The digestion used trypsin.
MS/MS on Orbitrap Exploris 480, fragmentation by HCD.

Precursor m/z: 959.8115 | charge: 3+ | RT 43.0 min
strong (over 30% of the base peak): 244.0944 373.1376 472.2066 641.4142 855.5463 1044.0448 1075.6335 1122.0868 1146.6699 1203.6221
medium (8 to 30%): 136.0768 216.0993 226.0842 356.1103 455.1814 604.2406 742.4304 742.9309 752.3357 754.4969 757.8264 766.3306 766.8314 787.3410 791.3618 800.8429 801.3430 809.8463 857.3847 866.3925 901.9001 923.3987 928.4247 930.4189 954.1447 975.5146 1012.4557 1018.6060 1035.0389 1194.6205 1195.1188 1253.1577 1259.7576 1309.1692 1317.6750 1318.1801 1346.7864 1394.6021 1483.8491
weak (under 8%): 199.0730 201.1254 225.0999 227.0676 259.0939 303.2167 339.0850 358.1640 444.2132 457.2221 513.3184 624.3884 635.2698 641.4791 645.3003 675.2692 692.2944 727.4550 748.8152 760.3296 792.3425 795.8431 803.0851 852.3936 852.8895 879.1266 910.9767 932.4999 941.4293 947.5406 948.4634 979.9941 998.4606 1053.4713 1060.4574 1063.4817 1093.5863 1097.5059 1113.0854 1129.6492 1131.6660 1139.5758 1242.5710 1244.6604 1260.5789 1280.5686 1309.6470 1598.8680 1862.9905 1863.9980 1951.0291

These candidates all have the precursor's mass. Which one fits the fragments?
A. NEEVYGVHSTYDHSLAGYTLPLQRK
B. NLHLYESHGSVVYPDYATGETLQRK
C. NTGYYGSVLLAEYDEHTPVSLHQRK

Choice A, NEEVYGVHSTYDHSLAGYTLPLQRK. The number of matched b and y ions is 33 for A, 2 for B and 3 for C.

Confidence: 99%
Identified fragments: 373.1376 -> b3; 244.0944 -> b2; 641.4142 -> y5; 1075.6335 -> y9; 1146.6699 -> y10; 1203.6221 -> y21^2; 855.5463 -> y7; 1122.0868 -> y20^2; 472.2066 -> b4; 1044.0448 -> y18^2; 809.8463 -> b14^2; 1259.7576 -> y11; 216.0993 -> a2; 801.3430 -> b14-H2O^2 iso1; 1346.7864 -> y12; 1318.1801 -> y23^2 iso1; 754.4969 -> y6; 1253.1577 -> y22^2; 1018.6060 -> y8; 1195.1188 -> y21-NH3^2; 1483.8491 -> y13; 975.5146 -> y17^2; 1394.6021 -> b12; 800.8429 -> b14-H2O^2; 857.3847 -> b15-H2O^2; 901.9001 -> b16^2; 930.4189 -> b17^2; 954.1447 -> parent-NH3^3; 356.1103 -> b3-NH3; 226.0842 -> b2-H2O; 1035.0389 -> y18-H2O^2; 766.8314 -> b13^2 iso1; 1317.6750 -> y23^2; 1194.6205 -> y21-H2O^2; 742.9309 -> y13^2 iso1; 791.3618 -> b7; 136.0768 -> imm(Y); 742.4304 -> y13^2; 866.3925 -> b15^2; 766.3306 -> b13^2; 928.4247 -> b8; 1309.1692 -> y23-NH3^2; 455.1814 -> b4-NH3; 1863.9980 -> y16 iso1; 225.0999 -> int HS; 457.2221 -> int YGVH; 1113.0854 -> y20-H2O^2; 692.2944 -> b6; 1093.5863 -> y19^2; 624.3884 -> y5-NH3; 444.2132 -> a4; 303.2167 -> y2; 1053.4713 -> b19-H2O^2; 675.2692 -> b6-NH3; 227.0676 -> b2-NH3; 358.1640 -> int EEV; 259.0939 -> int EE; 1129.6492 -> y10-NH3; 201.1254 -> int SL; 1862.9905 -> y16; 635.2698 -> b5; 1598.8680 -> y14